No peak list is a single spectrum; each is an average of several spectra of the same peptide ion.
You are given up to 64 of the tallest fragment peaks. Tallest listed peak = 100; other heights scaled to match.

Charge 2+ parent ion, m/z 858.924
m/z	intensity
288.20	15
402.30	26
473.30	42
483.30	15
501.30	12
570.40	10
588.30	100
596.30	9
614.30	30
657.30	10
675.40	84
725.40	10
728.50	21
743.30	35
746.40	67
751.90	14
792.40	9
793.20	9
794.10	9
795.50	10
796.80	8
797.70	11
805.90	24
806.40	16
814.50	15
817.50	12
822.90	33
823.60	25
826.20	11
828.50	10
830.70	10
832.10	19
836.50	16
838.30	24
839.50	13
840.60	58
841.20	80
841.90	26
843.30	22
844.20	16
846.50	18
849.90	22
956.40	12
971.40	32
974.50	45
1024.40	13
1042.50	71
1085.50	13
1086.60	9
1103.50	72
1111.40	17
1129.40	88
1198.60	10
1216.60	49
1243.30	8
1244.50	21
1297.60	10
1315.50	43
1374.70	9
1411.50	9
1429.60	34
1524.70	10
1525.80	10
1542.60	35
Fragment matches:
m/z 288.20: y_2
m/z 402.30: y_3
m/z 473.30: y_4
m/z 588.30: y_5
m/z 675.40: y_6
m/z 746.40: y_7
m/z 974.50: y_9
m/z 1103.50: y_10
m/z 1216.60: y_11
m/z 1374.70: y_13
m/z 751.90: y_14++
m/z 501.30: b_5
m/z 614.30: b_6
m/z 743.30: b_7
m/z 971.40: b_9
m/z 1042.50: b_10
m/z 1129.40: b_11
m/z 1244.50: b_12
m/z 1315.50: b_13
m/z 1429.60: b_14
m/z 1542.60: b_15
m/z 657.30: y_6-H2O
m/z 1085.50: y_10-H2O
m/z 1198.60: y_11-H2O
m/z 483.30: b_5-H2O
m/z 596.30: b_6-H2O
m/z 725.40: b_7-H2O
m/z 1024.40: b_10-H2O
m/z 1297.60: b_13-H2O
m/z 1524.70: b_15-H2O
m/z 849.90: parent-H2O++
m/z 1086.60: y_10-H2O iso1
Best hit: DVQSAIELDASDANLR
Confidence in the match: high
Molecular formula: C70H117N21O29; Theoretical neutral mass: 1715.8326 Da; Source protein: DnaJ homolog subfamily C member 7 homolog (SPBC543.02c, Q9HGM9)

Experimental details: The biological material was derived from Schizosaccharomyces pombe. These are CID spectra. MS2 resolution: low (0.5 m/z tolerance).